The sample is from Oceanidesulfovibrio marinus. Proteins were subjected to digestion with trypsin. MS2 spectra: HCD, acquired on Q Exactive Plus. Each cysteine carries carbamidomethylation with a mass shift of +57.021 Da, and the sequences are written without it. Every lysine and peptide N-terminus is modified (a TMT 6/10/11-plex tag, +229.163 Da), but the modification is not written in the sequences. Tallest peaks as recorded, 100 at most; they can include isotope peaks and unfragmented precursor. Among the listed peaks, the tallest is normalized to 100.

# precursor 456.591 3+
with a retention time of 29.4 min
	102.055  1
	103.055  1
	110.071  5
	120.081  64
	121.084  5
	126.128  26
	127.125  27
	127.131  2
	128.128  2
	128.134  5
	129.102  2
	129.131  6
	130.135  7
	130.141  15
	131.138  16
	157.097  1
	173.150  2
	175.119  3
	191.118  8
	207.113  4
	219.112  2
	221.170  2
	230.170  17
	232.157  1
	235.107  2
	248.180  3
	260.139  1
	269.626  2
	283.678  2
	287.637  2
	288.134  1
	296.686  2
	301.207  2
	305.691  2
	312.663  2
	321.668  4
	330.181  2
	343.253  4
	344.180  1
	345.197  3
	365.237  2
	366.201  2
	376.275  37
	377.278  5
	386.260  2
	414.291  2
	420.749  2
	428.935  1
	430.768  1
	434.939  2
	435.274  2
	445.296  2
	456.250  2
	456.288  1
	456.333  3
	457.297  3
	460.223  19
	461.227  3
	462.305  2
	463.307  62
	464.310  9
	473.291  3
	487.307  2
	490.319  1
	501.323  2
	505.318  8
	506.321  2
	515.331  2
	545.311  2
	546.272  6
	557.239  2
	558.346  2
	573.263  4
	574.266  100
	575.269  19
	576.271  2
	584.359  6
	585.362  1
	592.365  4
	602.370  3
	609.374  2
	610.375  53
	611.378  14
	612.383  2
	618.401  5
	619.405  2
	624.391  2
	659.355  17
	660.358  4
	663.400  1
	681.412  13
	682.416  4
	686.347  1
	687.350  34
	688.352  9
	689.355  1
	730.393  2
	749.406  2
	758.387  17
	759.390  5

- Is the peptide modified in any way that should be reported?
  No, there is none to report.

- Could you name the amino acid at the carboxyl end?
  It is lysine (K).

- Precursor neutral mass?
  M = (m/z − 1.00728) × 3 = 1366.751 Da.

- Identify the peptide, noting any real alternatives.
  1. DDNIAFSK	0.99

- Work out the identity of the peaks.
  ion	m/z
immonium F	120.081
immonium F isotope	121.084
reporter	126.128
reporter	127.125
reporter	127.131
reporter	128.128
reporter	128.134
reporter	129.131
reporter	130.135
reporter	130.141
reporter	131.138
internal-AF-CO	191.118
internal-FS-CO	207.113
internal-AF	219.112
tag ion	230.170
y2++	232.157
internal-FS	235.107
y3-H2O++	296.686
y3++	305.691
b1	345.197
y1	376.275
y1 isotope	377.278
y2-H2O	445.296
b2	460.223
b2 isotope	461.227
y2	463.307
y2 isotope	464.310
a3	546.272
b3-NH3	557.239
b3	574.266
b3 isotope	575.269
b3 2nd isotope	576.271
y3-H2O	592.365
y3	610.375
y3 isotope	611.378
y3 2nd isotope	612.383
a4	659.355
a4 isotope	660.358
y4-H2O	663.400
y4	681.412
y4 isotope	682.416
b4	687.350
b4 isotope	688.352
b4 2nd isotope	689.355
a5	730.393
b5	758.387
b5 isotope	759.390

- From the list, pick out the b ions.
  b1, b2, b3, b4 and b5.